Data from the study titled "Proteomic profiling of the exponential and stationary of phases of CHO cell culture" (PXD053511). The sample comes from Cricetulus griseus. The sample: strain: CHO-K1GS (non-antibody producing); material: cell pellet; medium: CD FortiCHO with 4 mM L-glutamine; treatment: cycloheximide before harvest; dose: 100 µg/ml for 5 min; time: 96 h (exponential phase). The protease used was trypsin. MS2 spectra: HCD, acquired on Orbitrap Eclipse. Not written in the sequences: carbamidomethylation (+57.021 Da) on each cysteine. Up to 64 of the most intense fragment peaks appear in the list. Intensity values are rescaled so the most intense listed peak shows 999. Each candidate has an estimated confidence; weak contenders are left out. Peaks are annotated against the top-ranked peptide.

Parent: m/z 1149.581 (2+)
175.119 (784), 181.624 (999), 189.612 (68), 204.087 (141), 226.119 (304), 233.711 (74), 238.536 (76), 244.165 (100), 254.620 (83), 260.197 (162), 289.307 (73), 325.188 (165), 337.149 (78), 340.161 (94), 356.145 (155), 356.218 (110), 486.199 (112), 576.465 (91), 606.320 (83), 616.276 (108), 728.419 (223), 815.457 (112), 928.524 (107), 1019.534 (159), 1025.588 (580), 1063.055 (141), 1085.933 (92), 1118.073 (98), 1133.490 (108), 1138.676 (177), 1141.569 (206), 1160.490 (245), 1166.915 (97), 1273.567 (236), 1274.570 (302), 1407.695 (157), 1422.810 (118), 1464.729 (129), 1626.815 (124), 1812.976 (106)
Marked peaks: 260.197 -> y2; 728.419 -> y6; 815.457 -> y7; 928.524 -> y8; 1025.588 -> y9; 1138.676 -> y10; 1422.810 -> y12; 1812.976 -> y15; 1019.534 -> y17 2+; 1063.055 -> y18 2+; 486.199 -> b4; 1160.490 -> b9; 1273.567 -> b10; 340.161 -> internal-PQN; 356.145 -> internal-PEE; 356.218 -> internal-ELL; 616.276 -> internal-PQNFE; 1274.570 -> b10 iso1
Possible identities:
1) [Acetyl]-MSPQNFEFHLPLSPEELLK	0.99
Calculated mass: 2297.1402 Da
Taxon: Cricetulus griseus
Precursor neutral mass: 2297.147 Da